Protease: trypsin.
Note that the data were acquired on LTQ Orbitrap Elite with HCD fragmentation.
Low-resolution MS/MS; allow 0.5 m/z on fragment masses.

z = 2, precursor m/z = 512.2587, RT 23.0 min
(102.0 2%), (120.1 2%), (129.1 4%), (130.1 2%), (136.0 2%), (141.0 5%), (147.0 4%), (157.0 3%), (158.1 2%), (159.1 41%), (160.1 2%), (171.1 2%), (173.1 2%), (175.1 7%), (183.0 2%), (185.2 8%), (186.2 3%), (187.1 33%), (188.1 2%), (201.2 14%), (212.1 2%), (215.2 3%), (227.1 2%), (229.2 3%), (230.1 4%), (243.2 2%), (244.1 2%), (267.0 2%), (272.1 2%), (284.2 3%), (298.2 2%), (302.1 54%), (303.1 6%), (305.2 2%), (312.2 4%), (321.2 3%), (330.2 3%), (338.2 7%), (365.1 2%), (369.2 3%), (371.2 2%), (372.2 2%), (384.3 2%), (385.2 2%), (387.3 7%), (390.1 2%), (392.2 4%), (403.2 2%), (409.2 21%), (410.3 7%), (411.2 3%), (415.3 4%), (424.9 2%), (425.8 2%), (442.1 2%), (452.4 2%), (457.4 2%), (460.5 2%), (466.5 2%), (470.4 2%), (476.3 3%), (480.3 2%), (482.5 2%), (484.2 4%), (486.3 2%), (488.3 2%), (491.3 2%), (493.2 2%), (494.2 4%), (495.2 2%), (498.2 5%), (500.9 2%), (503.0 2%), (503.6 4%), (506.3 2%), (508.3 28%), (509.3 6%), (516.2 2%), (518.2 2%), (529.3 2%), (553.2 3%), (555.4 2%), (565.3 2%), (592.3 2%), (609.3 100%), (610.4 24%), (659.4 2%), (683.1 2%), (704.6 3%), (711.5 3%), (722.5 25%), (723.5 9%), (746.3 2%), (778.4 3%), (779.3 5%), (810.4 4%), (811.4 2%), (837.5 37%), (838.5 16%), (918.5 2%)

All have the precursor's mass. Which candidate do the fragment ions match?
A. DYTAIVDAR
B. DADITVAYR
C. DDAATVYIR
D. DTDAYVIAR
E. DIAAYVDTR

DADITVAYR, listed as B.

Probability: 0.99
Peak assignments:
mz,ion
175.1,y1
338.2,y2
409.2,y3
508.3,y4
609.3,y5
722.5,y6
837.5,y7
187.1,b2
302.1,b3
415.3,b4
516.2,b5
321.2,y2-17
392.2,y3-17
592.3,y5-17
284.2,b3-18
498.2,b5-18
159.1,a2
410.3,y3 M+1
509.3,y4 M+1
610.4,y5 M+1
723.5,y6 M+1
838.5,y7 M+1